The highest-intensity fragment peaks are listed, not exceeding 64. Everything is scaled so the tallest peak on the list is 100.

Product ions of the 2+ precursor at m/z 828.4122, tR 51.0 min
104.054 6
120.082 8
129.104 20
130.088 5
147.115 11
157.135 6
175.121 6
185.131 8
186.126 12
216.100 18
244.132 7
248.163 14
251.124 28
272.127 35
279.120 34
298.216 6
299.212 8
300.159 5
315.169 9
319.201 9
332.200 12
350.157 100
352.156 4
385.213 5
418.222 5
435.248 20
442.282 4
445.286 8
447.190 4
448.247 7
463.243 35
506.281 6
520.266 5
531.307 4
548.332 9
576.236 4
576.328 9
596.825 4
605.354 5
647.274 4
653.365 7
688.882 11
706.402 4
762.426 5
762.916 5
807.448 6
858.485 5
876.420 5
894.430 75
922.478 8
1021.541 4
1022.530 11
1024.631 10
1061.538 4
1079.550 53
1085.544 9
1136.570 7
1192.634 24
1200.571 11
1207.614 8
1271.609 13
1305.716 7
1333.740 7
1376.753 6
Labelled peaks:
175.12 → y1 +R
435.25 → y3 +M(ox)I
506.28 → y4 +A
605.35 → y5 +V
706.40 → y6 +T
807.45 → y7 +T
922.48 → y8 +D
1085.54 → y9 +Y
1200.57 → y10 +D
1271.61 → y11 +A
272.13 → b3 +DGV
385.21 → b4 +I
442.28 → y4-CH4SO
1021.54 → y9-CH4SO
1136.57 → y10-CH4SO
1207.61 → y11-CH4SO
244.13 → a3
104.05 → imm. M
Best hit: DGVIADYDTTVAM(ox)IR [high]
Monoisotopic mass: 1654.7872 Da; Cleavages seen: 11 of 14; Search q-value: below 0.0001; Order not fixed by the main ion series: D1-V3, M13-I14

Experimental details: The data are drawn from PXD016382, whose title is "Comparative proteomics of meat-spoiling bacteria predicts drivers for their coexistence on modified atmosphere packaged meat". Sample conditions: material: bacterial cells; medium: meat simulation medium; time: exponential growth phase. Enzyme: trypsin. Precursors were fragmented using HCD; instrument: Q Exactive HF-X.